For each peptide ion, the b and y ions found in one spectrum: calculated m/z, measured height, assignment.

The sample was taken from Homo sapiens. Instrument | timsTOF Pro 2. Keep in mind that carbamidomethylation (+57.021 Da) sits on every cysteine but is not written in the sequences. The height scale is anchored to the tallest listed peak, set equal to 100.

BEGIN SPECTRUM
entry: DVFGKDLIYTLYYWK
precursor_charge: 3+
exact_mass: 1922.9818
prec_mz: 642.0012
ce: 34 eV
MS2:
(333.192 61) <y(2)>
(437.229 69) <y(6)++>
(496.255 15) <y(3)>
(518.761 100) <y(7)++>
(659.319 65) <y(4)>
(662.314 87) <b(6)>
(772.403 72) <y(5)>
(775.398 75) <b(7)>
(781.916 89) <y(12)++>
(873.451 59) <y(6)>
(888.483 60) <b(8)>
END SPECTRUM

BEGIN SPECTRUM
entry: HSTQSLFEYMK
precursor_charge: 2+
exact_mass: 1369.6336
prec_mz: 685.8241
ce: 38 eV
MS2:
(225.098 77) <b(2)>
(278.153 47) <y(2)>
(326.146 33) <b(3)>
(441.217 6) <y(3)>
(454.204 59) <b(4)>
(541.237 59) <b(5)>
(570.259 55) <y(4)>
(654.321 30) <b(6)>
(717.328 100) <y(5)>
(801.389 46) <b(7)>
(830.412 39) <y(6)>
(917.444 22) <y(7)>
(930.432 77) <b(8)>
(1045.502 60) <y(8)>
(1093.495 28) <b(9)>
(1146.550 60) <y(9)>
(1224.535 22) <b(10)>
(1233.582 37) <y(10)>
END SPECTRUM

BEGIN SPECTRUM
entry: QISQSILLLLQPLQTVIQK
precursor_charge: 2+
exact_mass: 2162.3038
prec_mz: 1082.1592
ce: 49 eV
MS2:
(275.171 42) <y(2)>
(388.255 67) <y(3)>
(457.241 32) <b(4)>
(544.273 34) <b(5)>
(588.372 41) <y(5)>
(657.357 27) <b(6)>
(716.430 21) <y(6)>
(770.441 27) <b(7)>
(883.525 40) <b(8)>
(926.567 79) <y(8)>
(996.609 28) <b(9)>
(1054.625 24) <y(9)>
(1109.693 20) <b(10)>
(1167.710 29) <y(10)>
(1237.751 42) <b(11)>
(1280.794 100) <y(11)>
(1393.878 28) <y(12)>
END SPECTRUM

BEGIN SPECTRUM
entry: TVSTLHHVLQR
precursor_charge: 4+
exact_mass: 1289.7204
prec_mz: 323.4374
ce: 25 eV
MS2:
(303.178 77) <y(2)>
(320.177 45) <b(6)++>
(389.203 34) <b(4)>
(416.262 37) <y(3)>
(502.293 68) <y(8)++>
(515.330 100) <y(4)>
(652.389 56) <y(5)>
(789.448 40) <y(6)>
(902.532 33) <y(7)>
END SPECTRUM